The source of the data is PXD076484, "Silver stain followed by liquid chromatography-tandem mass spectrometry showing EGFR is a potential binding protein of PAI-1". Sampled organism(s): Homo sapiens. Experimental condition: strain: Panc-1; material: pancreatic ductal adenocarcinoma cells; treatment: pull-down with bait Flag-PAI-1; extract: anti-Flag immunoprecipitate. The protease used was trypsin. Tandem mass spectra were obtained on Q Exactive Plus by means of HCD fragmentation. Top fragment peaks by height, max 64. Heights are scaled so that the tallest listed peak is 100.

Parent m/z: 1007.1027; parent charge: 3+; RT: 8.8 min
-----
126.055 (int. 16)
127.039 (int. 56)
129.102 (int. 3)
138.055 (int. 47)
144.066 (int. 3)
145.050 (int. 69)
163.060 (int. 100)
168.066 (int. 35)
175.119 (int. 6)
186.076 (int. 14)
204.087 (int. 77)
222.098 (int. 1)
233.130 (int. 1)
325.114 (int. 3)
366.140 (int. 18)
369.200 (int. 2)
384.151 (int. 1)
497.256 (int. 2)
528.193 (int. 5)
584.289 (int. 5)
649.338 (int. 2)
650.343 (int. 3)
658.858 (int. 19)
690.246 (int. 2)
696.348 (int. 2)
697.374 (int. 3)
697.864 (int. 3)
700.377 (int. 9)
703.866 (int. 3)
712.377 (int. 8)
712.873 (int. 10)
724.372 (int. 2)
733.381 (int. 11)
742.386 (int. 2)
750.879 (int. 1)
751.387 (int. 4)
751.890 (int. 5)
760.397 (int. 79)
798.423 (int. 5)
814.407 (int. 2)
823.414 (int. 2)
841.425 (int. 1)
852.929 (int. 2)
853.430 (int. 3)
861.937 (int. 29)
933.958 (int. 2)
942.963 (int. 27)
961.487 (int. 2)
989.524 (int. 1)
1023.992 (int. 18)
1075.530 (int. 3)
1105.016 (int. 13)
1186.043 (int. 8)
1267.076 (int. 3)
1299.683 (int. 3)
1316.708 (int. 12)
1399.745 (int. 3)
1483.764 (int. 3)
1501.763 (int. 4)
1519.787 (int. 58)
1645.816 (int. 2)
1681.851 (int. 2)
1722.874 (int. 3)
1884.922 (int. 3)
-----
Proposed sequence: KLN[+1702.5813]YTLSQGHR (90%)
Chemical formula: C121H199N21O67
Calculated mass: 3018.2810 Da
Cleavages seen: 8 of 10
Precursor neutral mass: 3018.286 Da
Order taken from the database: K1-L2, G9-H10
Peak identities: 175.119: y1, 369.200: y3, 497.256: y4, 584.289: y5, 697.374: y6, 798.423: y7, 961.487: y8, 1075.530: y9, 138.055: HexNAc fragment oxonium, 144.066: HexNAc fragment oxonium, 168.066: HexNAc-2H2O oxonium, 186.076: HexNAc-H2O oxonium, 204.087: HexNAc oxonium, 366.140: HexHexNAc oxonium, 528.193: Hex2HexNAc oxonium, 658.858: Y0^2+, 760.397: Y1^2+, 861.937: Y2^2+, 942.963: Y3^2+, 1023.992: Y4^2+, 1105.016: Y5^2+, 1316.708: Y0, 1519.787: Y1, 1722.874: Y2, 1884.922: Y3